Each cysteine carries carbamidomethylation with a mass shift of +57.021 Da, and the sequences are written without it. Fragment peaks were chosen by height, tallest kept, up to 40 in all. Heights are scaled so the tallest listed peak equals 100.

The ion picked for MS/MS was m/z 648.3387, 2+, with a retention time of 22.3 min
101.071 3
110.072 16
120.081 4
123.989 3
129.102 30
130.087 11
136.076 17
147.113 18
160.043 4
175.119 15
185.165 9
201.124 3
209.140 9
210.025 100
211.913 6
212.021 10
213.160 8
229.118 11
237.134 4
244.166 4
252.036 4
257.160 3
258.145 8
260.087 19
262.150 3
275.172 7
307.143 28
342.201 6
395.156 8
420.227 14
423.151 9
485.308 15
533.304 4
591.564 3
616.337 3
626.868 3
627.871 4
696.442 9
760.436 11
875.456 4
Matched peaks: [(147.11, "y1 +K"), (275.17, "y2 +Q"), (485.31, "y4 +PI"), (760.44, "y6 +M(+15.99)K"), (260.09, "b3 +SGD"), (423.15, "b4 +Y"), (129.10, "y1-H2O"), (130.09, "y1-NH3"), (257.16, "y2-H2O"), (258.15, "y2-NH3"), (696.44, "y6-CH4SO"), (395.16, "a4"), (616.34, "precursor-CH4SO 2+"), (101.07, "Q immonium"), (136.08, "Y immonium")]
Candidate peptides: {"SGDYIM(+15.99)KPIQK": "confident"}
Elemental formula: C57H94N14O18S | Monoisotopic mass: 1294.6591 Da | Mass error: +2.9 ppm | Matched intensity: 38% | Measured neutral mass: 1294.663 Da | Stretches of unproven order: S1-D3, M6-K7, P8-I9

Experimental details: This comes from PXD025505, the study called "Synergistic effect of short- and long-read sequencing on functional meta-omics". The sample: organism: human gut metagenome; material: feces; clinical group: healthy; extract: protein fraction from sequential DNA/RNA/protein extraction, in-gel tryptic digest. Digestion of the proteins employed trypsin. Note that the instrument was Q Exactive HF.